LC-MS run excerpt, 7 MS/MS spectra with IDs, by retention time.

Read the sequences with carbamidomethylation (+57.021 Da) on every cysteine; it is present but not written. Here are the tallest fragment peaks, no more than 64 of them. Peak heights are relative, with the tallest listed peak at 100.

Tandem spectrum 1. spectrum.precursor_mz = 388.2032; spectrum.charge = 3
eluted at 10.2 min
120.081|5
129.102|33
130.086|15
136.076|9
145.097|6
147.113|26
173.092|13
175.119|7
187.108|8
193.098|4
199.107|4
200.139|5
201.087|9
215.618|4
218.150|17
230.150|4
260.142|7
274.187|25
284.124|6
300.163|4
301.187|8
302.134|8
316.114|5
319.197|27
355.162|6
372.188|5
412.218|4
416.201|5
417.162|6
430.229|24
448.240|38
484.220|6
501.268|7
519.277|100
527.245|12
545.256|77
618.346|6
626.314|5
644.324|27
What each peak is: 147.11 -> y1 | 218.15 -> y2 | 319.20 -> y3 | 448.24 -> y4 | 519.28 -> y5 | 260.14 -> y5^2+ | 618.35 -> y6 | 230.15 -> b2 | 301.19 -> b3 | 430.23 -> b4 | 215.62 -> b4^2+ | 545.26 -> b5 | 644.32 -> b6 | 129.10 -> y1-H2O | 130.09 -> y1-NH3 | 200.14 -> y2-H2O | 501.27 -> y5-H2O | 412.22 -> b4-H2O | 527.25 -> b5-H2O | 626.31 -> b6-H2O | 145.10 -> int TA-CO | 173.09 -> int TA | 201.09 -> int AE | 284.12 -> int TAE-H2O | 302.13 -> int TAE | 316.11 -> int AED | 417.16 -> int TAED
Peptide candidates:
  KTAEDVAETAK, 99%
Monoisotopic mass: 1161.5877 Da | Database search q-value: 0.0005

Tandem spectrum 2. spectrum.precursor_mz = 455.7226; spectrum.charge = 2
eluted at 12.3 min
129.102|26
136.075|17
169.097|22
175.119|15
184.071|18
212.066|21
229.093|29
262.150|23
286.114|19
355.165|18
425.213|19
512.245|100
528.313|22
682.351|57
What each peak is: 175.12 -> y1 | 262.15 -> y2 | 425.21 -> y3 | 512.25 -> y4 | 682.35 -> y6 | 229.09 -> b2 | 286.11 -> b3 | 212.07 -> b2-NH3 | 136.08 -> imm. Y
Peptide candidates:
  NNGLSYSR, 99%
Monoisotopic mass: 909.4304 Da | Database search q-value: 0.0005

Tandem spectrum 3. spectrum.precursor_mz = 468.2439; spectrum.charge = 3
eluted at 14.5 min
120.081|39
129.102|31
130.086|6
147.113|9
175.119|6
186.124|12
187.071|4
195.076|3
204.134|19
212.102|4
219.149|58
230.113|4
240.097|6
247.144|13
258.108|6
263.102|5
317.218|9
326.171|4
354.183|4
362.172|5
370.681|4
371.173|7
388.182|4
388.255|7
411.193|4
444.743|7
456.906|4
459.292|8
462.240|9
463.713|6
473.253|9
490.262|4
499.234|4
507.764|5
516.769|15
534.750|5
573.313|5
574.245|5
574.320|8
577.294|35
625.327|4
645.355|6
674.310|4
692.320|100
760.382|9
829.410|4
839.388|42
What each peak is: 147.11 -> y1 | 204.13 -> y2 | 317.22 -> y3 | 388.26 -> y4 | 459.29 -> y5 | 574.32 -> y6 | 645.36 -> y7 | 760.38 -> y8 | 444.74 -> y9^2+ | 473.25 -> y10^2+ | 516.77 -> y11^2+ | 573.31 -> y12^2+ | 258.11 -> b2 | 829.41 -> b8 | 129.10 -> y1-H2O | 130.09 -> y1-NH3 | 186.12 -> y2-H2O | 507.76 -> y11-H2O^2+ | 240.10 -> b2-H2O | 625.33 -> b6-H2O | 370.68 -> b7-H2O^2+ | 371.17 -> b7-NH3^2+ | 463.71 -> b9-H2O^2+ | 499.23 -> b10-H2O^2+ | 534.75 -> b11-H2O^2+ | 230.11 -> a2 | 462.24 -> parent-H2O^3+ | 388.18 -> int SGKD
Peptide candidates:
  QEISGKDADAALGK, 99%
Monoisotopic mass: 1401.7100 Da | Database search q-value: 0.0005

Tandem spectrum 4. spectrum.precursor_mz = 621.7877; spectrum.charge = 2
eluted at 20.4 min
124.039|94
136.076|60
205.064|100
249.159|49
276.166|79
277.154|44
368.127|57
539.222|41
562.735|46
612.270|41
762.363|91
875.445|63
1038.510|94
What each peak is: 276.17 -> y2 | 762.36 -> y6 | 875.45 -> y7 | 1038.51 -> y8 | 205.06 -> b2 | 368.13 -> b3 | 249.16 -> int YL-CO | 277.15 -> int YL | 136.08 -> imm. Y
Peptide candidates:
  GM[Oxidation]YLLEEDTR, 90%
Monoisotopic mass: 1241.5598 Da | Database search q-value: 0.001

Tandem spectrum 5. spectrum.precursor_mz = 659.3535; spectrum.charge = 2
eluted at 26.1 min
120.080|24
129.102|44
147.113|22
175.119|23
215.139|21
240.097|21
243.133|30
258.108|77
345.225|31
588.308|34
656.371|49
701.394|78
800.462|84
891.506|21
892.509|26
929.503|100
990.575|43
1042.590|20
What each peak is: 175.12 -> y1 | 345.23 -> y3 | 588.31 -> y5 | 701.39 -> y6 | 800.46 -> y7 | 929.50 -> y8 | 1042.59 -> y9 | 258.11 -> b3-H2O | 215.14 -> int TL | 243.13 -> int LE
Peptide candidates:
  SSTLEVIQDAVR, 99%
Monoisotopic mass: 1316.6936 Da | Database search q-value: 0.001

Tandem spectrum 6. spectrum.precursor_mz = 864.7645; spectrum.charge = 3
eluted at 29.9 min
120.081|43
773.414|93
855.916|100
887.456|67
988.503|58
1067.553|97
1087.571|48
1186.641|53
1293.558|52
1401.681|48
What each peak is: 773.41 -> y7 | 887.46 -> y8 | 988.50 -> y9 | 1087.57 -> y10 | 1186.64 -> y11 | 1293.56 -> b12 | 120.08 -> imm. F
Peptide candidates:
  GAHLAM[Oxidation]YFADEAIVVTNPEVSSVR, 90%
Monoisotopic mass: 2591.2690 Da | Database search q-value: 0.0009

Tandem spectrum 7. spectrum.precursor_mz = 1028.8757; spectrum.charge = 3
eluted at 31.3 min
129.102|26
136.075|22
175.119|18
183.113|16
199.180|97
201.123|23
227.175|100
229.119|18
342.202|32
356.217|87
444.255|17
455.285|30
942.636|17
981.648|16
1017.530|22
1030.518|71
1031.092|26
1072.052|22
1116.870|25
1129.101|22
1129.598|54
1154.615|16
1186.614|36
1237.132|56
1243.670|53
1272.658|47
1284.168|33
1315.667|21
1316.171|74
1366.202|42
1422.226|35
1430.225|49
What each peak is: 175.12 -> y1 | 444.26 -> y4 | 1243.67 -> y11 | 1072.05 -> y19^2+ | 1315.67 -> y24^2+ | 227.18 -> b2 | 356.22 -> b3 | 455.29 -> b4 | 1129.60 -> y10-NH3 | 1017.53 -> b19-H2O^2+ | 199.18 -> a2 | 201.12 -> int EV-CO | 229.12 -> int EV | 342.20 -> int LEV
Peptide candidates:
  ILEVSATDIENTQLEGKPLTDLLM[Oxidation]APTR, 90%
Monoisotopic mass: 3083.6060 Da | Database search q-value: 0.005

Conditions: Recorded for this sample: material: biological traces on historical clothing; extract: SDS-PAGE single band, trypsin digest. Cleavage enzyme: trypsin. MS used: Orbitrap Astral.